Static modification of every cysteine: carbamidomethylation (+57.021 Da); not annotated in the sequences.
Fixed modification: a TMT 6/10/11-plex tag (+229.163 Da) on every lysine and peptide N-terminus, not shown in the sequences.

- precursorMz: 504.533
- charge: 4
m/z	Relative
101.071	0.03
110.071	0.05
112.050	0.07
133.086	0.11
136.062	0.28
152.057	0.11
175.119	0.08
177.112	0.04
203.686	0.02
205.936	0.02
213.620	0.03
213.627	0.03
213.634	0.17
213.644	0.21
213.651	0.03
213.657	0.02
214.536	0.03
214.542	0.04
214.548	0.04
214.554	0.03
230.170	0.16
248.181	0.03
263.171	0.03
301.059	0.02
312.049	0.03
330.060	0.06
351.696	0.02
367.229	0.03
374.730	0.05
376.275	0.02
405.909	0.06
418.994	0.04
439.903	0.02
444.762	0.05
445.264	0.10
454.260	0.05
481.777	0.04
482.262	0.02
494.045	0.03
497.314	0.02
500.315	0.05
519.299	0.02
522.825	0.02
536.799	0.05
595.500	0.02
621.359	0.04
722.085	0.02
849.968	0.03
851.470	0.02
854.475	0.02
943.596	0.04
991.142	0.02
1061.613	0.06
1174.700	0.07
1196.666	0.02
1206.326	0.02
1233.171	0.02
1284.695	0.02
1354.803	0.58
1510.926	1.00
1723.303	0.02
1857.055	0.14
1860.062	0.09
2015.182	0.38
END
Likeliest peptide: HSVQCLVVDKESR
Match probability: 0.90
Modifications: only the fixed ones
Molecular formula: C80[13C]8H149N23[15N]2O26S
Explained intensity: 12%
Bond coverage: 7 of 12
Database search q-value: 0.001
Protein match: Rab proteins geranylgeranyltransferase component A 1 (CHM, P24386)
Protein's organism: Homo sapiens
Residues the ladder does not order: V3-C5, V8-D9, K10-S12
Explained peaks:
ion	m/z
imm(Q)	101.071
imm(H)	110.071
y_1	175.119
whole tag	230.170
b_1	367.229
y_4 2+	374.730
b_2	454.260
y_6 2+	481.777
y_7	1061.613
y_8	1174.700

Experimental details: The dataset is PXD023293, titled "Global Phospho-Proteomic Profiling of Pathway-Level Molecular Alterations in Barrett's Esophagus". The sample comes from Homo sapiens. Experimental condition: material: esophageal biopsy; multiplexed: Barrett's esophagus, paired adjacent normal and non-Barrett's control biopsies. Enzyme: trypsin. The instrument used was Q Exactive HF-X. Where isotope peaks gave a fragment's charge, it was converted to its singly charged m/z.